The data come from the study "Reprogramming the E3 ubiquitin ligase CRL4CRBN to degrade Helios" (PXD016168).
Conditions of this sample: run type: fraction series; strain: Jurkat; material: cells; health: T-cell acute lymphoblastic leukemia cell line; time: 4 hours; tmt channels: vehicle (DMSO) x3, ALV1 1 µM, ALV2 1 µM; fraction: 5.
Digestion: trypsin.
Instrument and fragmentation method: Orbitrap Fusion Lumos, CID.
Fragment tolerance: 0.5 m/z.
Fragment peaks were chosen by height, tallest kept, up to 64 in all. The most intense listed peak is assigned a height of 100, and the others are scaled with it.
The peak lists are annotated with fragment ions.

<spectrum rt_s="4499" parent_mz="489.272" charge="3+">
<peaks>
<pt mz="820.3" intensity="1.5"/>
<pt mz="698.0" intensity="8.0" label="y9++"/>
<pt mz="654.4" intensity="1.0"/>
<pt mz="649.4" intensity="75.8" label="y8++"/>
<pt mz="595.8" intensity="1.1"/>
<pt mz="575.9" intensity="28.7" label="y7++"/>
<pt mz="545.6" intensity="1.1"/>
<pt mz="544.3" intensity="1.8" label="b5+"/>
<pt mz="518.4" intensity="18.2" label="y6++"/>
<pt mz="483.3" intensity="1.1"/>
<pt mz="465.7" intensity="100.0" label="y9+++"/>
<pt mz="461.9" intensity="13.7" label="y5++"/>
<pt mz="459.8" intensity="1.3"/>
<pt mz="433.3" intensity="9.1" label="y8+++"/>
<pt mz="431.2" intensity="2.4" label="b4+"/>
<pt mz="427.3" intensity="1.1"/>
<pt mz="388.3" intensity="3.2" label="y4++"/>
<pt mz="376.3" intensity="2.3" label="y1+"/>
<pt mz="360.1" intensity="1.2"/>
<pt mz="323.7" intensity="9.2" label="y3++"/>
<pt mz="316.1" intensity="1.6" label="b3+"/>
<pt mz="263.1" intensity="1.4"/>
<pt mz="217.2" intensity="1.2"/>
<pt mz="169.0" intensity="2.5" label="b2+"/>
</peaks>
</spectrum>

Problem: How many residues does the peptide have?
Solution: 10 residues.

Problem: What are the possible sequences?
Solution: APFDLFENRK[TMT6plex] (99%)

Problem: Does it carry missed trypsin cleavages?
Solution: No cut occurred after R9, so the count is 1.

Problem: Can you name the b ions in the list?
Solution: b2, b3, b4 and b5.